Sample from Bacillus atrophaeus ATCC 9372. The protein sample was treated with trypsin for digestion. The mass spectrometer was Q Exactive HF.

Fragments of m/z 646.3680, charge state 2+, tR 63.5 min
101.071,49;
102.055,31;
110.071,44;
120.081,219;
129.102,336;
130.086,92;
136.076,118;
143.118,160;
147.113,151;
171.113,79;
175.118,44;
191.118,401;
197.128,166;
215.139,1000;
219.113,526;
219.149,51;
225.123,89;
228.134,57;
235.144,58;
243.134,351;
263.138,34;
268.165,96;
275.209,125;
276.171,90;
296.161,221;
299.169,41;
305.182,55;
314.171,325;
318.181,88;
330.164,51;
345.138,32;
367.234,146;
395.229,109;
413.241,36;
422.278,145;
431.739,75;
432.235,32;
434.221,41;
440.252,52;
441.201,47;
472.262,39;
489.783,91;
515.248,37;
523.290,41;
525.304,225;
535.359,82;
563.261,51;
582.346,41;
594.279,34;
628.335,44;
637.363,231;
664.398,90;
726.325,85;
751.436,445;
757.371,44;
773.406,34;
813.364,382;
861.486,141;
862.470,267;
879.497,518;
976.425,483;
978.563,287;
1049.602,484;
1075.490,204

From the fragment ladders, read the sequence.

The precursor ion at m/z 646.3680 carries charge 2+, so its neutral mass is 1290.721 Da.

y series | from C-terminus | start H2O + H+ (19.018):
y1 147.113: +128.095 = K
y2 275.209: +128.096 = K
y3 422.278: +147.069 = F
y4 535.359: +113.081 = L/I
y5 664.398: +129.039 = E
y6 751.436: +87.038 = S
y7 879.497: +128.061 = Q
y8 978.563: +99.066 = V
y9 1049.602: +71.039 = A
The gap from the last y ion to the whole peptide (MH+) is 242.13, which corresponds to possibly E + L/I, or K + N (order not shown)

b series read N-terminus first; origin at a proton (1.007):
b2 243.134: +242.127 = possibly E + L/I, or K + N (order not shown)
b3 314.171: +71.037 = A
b4 413.241: +99.070 = V
b6 628.335: +215.094 = possibly N + T, or Q + S (order not shown)
b7 757.371: +129.036 = E

These singly charged ions give only part of the sequence: <gap 242.127>AVQSELFKK. Mass does not tell L from I, so L stands for either.

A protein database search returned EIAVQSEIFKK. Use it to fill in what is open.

242.127 = EI (calculated 242.127)
Peptide mass: 1290.718 Da (calculated).

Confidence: 0.99
Fragment matches:
ion	m/z
a2	215.139
y7	879.497
y9	1049.602
y6	751.436
b2	243.134
y1-18	129.102
b3	314.171
y8	978.563
y7-17	862.470
parent-18^2	637.363
y9^2	525.304
b3-18	296.161
F immonium	120.081
int AV-28	143.118
y1	147.113
y3	422.278
y7-18	861.486
y2	275.209
b4-18	395.229
y1-17	130.086
y8^2	489.783
y5	664.398
int FK	276.171
b2-18	225.123
y4	535.359
int AV	171.113
y7-17^2	431.739
int VQ	228.134
y7^2	440.252
int SEI	330.164
Q immonium	101.071
b6	628.335
b7	757.371
int AVQ	299.169
b5-18	523.290
b4	413.241
int QSE	345.138
a1	102.055
Apparently also in the isolation window: AFVYSYEESAK, charge 2, m/z 647.30; its peaks: b2 219.113, y3 305.182, b3 318.181, y7 813.364, y8 976.425, y9 1075.490